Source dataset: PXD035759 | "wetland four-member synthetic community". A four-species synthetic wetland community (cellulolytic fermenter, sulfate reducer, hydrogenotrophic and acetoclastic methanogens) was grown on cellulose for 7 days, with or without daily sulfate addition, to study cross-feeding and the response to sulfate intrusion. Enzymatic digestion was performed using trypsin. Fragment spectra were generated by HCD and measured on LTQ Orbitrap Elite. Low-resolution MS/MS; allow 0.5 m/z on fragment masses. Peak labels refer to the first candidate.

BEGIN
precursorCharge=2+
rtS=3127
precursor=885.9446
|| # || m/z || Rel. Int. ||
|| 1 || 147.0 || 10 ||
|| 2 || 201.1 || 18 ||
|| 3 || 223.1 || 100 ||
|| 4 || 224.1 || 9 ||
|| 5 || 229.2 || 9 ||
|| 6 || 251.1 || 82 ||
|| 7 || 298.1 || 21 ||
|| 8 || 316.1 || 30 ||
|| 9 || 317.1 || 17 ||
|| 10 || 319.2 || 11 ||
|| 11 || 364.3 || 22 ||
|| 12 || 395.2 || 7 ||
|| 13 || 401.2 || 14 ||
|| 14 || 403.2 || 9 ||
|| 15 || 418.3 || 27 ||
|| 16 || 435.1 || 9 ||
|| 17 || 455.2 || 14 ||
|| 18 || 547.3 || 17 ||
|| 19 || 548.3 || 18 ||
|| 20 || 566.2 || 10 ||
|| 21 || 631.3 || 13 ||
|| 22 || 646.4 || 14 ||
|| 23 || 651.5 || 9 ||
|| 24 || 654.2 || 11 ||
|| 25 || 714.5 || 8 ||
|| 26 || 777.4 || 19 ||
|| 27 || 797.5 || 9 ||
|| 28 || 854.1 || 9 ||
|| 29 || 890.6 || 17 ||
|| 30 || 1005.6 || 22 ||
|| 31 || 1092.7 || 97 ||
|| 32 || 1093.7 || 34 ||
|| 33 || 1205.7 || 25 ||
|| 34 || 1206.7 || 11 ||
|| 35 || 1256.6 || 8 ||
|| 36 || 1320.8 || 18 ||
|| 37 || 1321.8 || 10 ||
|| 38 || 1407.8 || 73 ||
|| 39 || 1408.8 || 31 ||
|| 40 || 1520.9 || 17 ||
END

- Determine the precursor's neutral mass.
  1769.875 Da, where the mass equals 2 times (m/z − 1.00728).

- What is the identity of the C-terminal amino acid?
  K = lysine.

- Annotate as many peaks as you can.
  223.1 = a2; 229.2 = y2-NH3; 251.1 = b2; 364.3 = b3; 401.2 = y4-NH3; 418.3 = y4; 547.3 = y5; 548.3 = b5-H2O; 566.2 = b5; 646.4 = y6; 651.5 = a6; 777.4 = y7; 890.6 = y8; 1005.6 = y9; 1092.7 = y10; 1093.7 = y10 13C; 1205.7 = y11; 1206.7 = y11 13C; 1320.8 = y12; 1321.8 = y12 13C; 1407.8 = y13; 1408.8 = y13 13C; 1520.9 = y14

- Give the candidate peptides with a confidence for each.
  SYISDISDLMVETAVK
Assignment confidence: confident, 99%

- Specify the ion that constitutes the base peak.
  Peak at m/z 223.1, assigned a2: the first 2 residues (SY), charge 1+, minus CO.

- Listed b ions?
  b2, b3 and b5.

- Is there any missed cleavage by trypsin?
  No missed sites.